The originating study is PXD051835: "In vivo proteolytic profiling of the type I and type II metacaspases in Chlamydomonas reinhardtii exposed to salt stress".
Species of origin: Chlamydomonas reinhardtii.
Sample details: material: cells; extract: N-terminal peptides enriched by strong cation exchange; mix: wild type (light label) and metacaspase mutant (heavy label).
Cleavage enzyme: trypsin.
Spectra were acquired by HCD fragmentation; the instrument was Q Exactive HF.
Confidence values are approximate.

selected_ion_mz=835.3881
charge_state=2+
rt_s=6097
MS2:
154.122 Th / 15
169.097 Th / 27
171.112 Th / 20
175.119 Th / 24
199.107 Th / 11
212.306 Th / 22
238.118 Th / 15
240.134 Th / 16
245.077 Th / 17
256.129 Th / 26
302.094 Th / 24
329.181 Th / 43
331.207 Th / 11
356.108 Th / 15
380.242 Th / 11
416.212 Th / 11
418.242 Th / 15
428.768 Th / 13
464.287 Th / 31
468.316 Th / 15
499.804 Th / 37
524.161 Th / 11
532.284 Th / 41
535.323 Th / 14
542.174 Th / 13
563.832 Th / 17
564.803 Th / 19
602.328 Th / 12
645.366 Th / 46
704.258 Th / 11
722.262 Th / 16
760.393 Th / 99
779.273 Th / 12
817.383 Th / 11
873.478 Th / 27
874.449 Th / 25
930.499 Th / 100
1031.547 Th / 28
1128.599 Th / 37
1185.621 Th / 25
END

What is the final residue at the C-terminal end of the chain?
R, arginine.

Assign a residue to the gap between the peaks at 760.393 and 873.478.
They sit 113.085 apart, and that matches leucine or isoleucine (L/I) (residue mass 113.084).

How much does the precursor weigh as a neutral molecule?
1668.762 Da, which is the difference m/z − 1.00728 multiplied by 2.

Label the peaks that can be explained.
930.499 [y_9], 760.393 [y_7], 645.366 [y_6], 532.284 [y_5], 1128.599 [y_11], 1031.547 [y_10], 873.478 [y_8], 256.129 [int(GPT)], 1185.621 [y_12], 175.119 [y_1], 171.112 [int(GL)], 564.803 [y_11²⁺], 245.077 [int(ED)], 722.262 [b_7-H2O], 418.242 [y_4], 356.108 [b_3], 238.118 [int(GPT-H2O)], 542.174 [b_5], 524.161 [b_5-H2O], 331.207 [y_3], 199.107 [int(PT)]

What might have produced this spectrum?
(pyro)-QEDEGPTGLDINSGVR (0.99)